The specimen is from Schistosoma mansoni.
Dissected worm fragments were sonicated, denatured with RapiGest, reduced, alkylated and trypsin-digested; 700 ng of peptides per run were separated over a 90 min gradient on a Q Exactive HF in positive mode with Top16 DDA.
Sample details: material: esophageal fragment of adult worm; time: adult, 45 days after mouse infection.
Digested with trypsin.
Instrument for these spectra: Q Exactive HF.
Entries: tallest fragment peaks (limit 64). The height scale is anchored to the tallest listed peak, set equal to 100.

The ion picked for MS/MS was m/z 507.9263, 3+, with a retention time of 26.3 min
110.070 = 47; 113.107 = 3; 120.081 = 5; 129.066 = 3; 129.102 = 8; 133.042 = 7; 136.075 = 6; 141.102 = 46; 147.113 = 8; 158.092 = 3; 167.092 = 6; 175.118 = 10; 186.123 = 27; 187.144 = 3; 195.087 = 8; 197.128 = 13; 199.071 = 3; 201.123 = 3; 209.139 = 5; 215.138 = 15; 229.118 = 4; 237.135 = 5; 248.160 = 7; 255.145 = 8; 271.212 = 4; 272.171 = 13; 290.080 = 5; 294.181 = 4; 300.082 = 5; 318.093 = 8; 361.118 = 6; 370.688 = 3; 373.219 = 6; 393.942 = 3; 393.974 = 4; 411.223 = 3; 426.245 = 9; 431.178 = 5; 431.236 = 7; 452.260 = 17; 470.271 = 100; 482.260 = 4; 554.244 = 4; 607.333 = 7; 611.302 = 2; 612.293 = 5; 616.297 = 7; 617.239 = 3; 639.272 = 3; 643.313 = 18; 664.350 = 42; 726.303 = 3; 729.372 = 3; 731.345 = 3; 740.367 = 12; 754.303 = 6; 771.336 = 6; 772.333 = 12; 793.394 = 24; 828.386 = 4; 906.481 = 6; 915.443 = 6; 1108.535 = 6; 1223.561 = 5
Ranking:
* (cam)-KIDSDLEGHPTPR [90%]
Modifications: carbamidomethylation on the N-terminus
Chemical formula: C64H104N20O23
Monoisotopic mass: 1520.7583 Da
Share of listed intensity explained: 67%
Explained peaks:
175.12 → y1
272.17 → y2
373.22 → y3
470.27 → y4
607.33 → y5
664.35 → y6
793.39 → y7
906.48 → y8
1108.54 → y10
1223.56 → y11
612.29 → y11++
186.12 → b1
616.30 → b5
729.37 → b6
915.44 → b8
158.09 → y1-NH3
255.15 → y2-NH3
452.26 → y4-H2O
141.10 → b2-H2O++
271.21 → a2
167.09 → int. GH-CO
195.09 → int. GH
201.12 → int. ID-CO
229.12 → int. ID
300.08 → int. DSD-H2O
318.09 → int. DSD
431.18 → int. IDSD
110.07 → H immonium